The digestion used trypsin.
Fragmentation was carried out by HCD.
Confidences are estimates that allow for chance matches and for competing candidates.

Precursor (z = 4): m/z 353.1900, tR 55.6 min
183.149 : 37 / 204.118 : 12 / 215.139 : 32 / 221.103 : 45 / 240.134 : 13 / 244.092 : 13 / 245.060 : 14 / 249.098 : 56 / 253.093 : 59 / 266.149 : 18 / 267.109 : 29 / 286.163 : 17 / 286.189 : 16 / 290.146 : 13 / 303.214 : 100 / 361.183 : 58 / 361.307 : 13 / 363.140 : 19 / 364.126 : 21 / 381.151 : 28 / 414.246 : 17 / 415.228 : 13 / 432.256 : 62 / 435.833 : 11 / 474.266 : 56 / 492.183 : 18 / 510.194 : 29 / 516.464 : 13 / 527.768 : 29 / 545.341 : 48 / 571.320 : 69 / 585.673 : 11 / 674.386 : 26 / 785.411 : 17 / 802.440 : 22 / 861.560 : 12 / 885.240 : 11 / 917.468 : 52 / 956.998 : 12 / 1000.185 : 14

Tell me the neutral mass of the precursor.
It is 1408.731 Da, since (m/z − 1.00728) × 4 gives that value.

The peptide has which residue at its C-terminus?
Arginine, i.e. R.

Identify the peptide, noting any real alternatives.
LLEHDQELEKR
Confidence: almost certain
Alternatives: none close

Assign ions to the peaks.
  286.189 y2-NH3+
  303.214 y2+
  381.151 HDQ internal
  414.246 y3-H2O+
  415.228 y3-NH3+
  432.256 y3+
  510.194 EHDQ internal
  527.768 y8++
  545.341 y4+
  674.386 y5+
  785.411 y6-NH3+
  802.440 y6+
  917.468 y7+